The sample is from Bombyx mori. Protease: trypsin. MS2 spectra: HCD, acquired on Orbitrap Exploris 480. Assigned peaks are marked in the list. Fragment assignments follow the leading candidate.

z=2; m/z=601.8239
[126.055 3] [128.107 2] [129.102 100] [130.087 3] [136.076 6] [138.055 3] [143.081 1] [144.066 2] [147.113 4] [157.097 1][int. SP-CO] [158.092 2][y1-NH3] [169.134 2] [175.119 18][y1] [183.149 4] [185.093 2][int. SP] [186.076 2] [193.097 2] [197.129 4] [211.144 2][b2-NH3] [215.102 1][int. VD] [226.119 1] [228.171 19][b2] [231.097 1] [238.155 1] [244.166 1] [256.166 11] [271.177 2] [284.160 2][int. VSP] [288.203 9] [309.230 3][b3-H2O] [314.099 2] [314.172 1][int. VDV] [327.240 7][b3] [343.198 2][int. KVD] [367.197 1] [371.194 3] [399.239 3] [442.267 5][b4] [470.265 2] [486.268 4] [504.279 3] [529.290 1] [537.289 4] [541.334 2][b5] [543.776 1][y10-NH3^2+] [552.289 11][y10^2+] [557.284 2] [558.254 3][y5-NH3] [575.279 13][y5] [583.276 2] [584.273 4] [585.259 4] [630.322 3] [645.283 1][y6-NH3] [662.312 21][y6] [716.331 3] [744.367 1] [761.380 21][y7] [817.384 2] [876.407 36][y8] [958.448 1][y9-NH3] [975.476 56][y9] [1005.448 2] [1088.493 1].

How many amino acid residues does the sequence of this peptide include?
11 residues long.

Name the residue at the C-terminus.
It is arginine (R).

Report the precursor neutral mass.
Evaluating 2 × (m/z − 1.00728) gives 1201.633 Da.

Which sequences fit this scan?
VKVDVSPTSDR [99%]

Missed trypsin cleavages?
Missed sites: 1, after K2.

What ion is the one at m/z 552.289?
The ion observed at m/z 552.289 is y10^2+. It represents the last 10 residues (KVDVSPTSDR), charge 2+.